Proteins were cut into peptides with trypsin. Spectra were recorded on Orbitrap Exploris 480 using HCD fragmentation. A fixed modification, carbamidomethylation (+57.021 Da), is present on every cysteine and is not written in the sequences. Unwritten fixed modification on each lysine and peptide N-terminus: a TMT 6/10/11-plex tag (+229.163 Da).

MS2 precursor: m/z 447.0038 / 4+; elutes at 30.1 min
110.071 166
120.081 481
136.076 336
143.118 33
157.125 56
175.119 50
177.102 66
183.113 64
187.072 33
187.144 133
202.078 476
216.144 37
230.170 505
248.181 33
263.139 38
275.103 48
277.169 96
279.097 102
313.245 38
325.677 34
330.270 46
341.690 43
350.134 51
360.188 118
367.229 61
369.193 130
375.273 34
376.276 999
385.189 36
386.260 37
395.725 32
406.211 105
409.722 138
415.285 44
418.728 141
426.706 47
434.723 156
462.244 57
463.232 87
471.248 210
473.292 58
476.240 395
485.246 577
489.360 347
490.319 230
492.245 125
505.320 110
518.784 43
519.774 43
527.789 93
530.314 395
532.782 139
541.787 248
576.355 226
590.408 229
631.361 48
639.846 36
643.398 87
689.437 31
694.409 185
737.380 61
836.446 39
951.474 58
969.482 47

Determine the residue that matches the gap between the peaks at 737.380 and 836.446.
Observed difference: 99.066. Matching residue: valine (V). Residue mass: 99.068.

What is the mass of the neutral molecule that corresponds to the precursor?
Result 1783.986 Da; calc: (m/z − 1.00728) × 4.

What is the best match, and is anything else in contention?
{"HPDASVM(+15.99)LIAEK": "99%"}

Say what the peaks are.
y1 = 376.276; y2 = 505.320; y3 = 576.355; y4 = 689.437; b1 = 367.229; b4 2+ = 325.677; b5 = 737.380; b5 2+ = 369.193; b6 = 836.446; b6 2+ = 418.728; b7 2+ = 492.245; b5-H2O 2+ = 360.188; b6-H2O 2+ = 409.722; immonium H = 110.071; cleaved tag = 230.170

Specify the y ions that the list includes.
y1, y2, y3 and y4.

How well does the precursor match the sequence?
A theoretical m/z of 447.0050 puts the error at -2.6 ppm.